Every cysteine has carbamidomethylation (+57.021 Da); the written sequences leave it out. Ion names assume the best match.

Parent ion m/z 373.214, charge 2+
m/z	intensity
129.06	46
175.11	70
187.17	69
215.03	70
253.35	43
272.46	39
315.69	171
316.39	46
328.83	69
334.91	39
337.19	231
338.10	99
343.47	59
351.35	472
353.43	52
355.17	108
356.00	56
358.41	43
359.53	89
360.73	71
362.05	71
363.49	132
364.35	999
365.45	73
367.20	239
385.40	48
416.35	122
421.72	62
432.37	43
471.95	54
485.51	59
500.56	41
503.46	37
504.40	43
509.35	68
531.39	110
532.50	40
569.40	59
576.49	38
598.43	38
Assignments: {"175.11": "y(1)", "416.35": "y(4)", "598.43": "y(6)-18", "364.35": "parent-18^2+"}
Leading candidate: (ac)-SISALGR (leaning)

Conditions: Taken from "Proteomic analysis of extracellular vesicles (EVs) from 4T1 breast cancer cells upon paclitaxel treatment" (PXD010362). Species sampled: Mus musculus. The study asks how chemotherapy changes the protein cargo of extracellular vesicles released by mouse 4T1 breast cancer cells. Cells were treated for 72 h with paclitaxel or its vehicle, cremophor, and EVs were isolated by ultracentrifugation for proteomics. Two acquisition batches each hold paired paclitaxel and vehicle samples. Sample conditions: strain: 4T1; material: extracellular vesicles; treatment: paclitaxel; time: 72 h; medium: EV-depleted medium with 5% FBS. Data acquired on LTQ Orbitrap Elite. Expect fragment mass errors of up to 0.5 m/z.